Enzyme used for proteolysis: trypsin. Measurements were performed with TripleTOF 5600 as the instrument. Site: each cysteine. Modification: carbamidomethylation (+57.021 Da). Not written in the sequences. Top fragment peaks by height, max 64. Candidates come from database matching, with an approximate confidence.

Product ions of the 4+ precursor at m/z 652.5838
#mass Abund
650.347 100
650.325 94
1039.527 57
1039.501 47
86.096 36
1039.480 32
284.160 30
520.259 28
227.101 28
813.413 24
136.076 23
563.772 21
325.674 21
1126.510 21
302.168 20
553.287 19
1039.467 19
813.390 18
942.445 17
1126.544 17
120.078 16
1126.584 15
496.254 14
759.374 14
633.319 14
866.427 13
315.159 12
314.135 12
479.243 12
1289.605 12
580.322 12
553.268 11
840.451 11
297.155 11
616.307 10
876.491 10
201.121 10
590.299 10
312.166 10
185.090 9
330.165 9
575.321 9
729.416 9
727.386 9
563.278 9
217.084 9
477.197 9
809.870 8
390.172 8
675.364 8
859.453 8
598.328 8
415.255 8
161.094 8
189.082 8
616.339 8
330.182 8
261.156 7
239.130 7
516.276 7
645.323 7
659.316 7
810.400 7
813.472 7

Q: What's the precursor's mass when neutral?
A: 2606.306 Da, i.e. (m/z − 1.00728) × 4.

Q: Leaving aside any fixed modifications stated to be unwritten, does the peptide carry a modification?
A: None to report.

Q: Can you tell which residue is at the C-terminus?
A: Arginine, written R.

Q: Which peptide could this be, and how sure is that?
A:
  STLINSLFLTDLYSPEYPGPSHR (confidence 99%)

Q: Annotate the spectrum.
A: immonium L/I 86.096, immonium F 120.078, immonium Y 136.076, a2 161.094, internal TD 217.084, b3-H2O 284.160, b3 302.168, internal SPE 314.135, y6^2 325.674, internal LTD 330.165, b4 415.255, internal YSPE 477.197, y4-NH3 479.243, y4 496.254, y9^2 520.259, y5 553.287, y10^2 563.772, b6-H2O 598.328, b6 616.339, y6-NH3 633.319, y6 650.347, b7 729.416, y13^2 759.374, y14^2 809.870, y7 813.390, b8-NH3 859.453, y15^2 866.427, b8 876.491, y8 942.445, y9 1039.501, y10 1126.544, y11 1289.605

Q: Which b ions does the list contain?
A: b3, b4, b6, b7 and b8.

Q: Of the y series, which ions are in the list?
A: y4, y5, y6, y7, y8, y9, y10, y11, y13, y14 and y15.

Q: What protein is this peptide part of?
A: Septin-7 (SEPTIN7, Q16181), residues 64 to 86.